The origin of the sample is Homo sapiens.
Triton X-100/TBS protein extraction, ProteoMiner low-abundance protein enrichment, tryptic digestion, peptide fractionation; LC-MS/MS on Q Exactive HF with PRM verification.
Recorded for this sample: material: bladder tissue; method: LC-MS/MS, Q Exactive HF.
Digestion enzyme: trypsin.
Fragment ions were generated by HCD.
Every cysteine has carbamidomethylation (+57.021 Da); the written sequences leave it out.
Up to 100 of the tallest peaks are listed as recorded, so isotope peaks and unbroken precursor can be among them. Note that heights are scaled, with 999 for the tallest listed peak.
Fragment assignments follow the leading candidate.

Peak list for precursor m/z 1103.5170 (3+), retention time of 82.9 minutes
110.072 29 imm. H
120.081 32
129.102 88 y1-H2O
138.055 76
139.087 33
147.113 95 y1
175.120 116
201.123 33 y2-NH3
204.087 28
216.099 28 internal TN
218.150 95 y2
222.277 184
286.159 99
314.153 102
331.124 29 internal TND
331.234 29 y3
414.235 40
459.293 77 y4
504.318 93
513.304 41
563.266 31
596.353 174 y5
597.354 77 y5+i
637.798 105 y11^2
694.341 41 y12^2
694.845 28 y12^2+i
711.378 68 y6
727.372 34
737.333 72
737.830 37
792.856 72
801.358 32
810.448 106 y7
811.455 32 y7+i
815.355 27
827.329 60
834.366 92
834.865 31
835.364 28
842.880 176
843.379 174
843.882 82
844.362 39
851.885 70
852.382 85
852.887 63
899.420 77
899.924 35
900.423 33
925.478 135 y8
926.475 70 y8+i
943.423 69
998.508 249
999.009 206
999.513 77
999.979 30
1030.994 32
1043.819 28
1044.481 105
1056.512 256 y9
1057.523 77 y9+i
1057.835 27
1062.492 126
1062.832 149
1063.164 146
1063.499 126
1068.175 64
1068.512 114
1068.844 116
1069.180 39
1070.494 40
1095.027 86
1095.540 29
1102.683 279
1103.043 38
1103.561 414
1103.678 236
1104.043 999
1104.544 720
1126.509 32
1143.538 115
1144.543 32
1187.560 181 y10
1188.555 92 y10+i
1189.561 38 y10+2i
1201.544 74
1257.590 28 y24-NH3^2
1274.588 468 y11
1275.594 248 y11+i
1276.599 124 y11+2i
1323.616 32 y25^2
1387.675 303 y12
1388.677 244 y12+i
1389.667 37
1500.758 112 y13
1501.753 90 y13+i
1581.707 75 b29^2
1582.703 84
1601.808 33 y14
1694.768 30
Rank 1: [Acetyl]-MM[Oxidation]VDKDGDVTVTNDGATILSMMDVDHQIAK, 0.45; [Acetyl]-M[Oxidation]MVDKDGDVTVTNDGATILSMMDVDHQIAK, 0.45
Localization is not certain.
From protein: T-complex protein 1 subunit epsilon (CCT5, P48643)
Position in protein: 60-89
Neutral mass: 3307.529 Da